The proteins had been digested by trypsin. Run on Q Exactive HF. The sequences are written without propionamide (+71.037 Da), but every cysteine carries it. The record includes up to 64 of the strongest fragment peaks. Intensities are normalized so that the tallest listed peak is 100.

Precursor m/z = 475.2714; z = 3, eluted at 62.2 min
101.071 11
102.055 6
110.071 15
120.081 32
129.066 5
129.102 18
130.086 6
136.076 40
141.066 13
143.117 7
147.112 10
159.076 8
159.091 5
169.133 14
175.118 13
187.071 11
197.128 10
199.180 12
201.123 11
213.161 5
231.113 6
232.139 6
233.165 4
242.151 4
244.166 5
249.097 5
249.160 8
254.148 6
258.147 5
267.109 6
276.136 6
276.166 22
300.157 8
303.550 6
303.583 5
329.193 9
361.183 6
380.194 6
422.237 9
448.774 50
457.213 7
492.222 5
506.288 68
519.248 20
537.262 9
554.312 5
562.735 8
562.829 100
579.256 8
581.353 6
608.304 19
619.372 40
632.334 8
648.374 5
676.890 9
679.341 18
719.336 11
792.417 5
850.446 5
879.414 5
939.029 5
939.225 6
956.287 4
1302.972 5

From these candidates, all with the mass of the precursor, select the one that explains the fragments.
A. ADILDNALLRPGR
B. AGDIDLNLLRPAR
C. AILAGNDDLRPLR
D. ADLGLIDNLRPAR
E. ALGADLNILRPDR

Candidate A: ADILDNALLRPGR.

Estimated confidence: almost certain, 99%
Ions assigned:
ion	m/z
a2	159.076
y1	175.118
b2	187.071
y2	232.139
b3	300.157
y3	329.193
y8^2	448.774
y9^2	506.288
y10-NH3^2	554.312
y10^2	562.829
y5-NH3	581.353
y11^2	619.372
y12^2	676.890
Likely interfering peptide: HLEVAEILGADTR, charge 3, m/z 475.26; its peaks: y2 276.166, b3 380.194, y5 519.248, y6 632.334, b6 679.341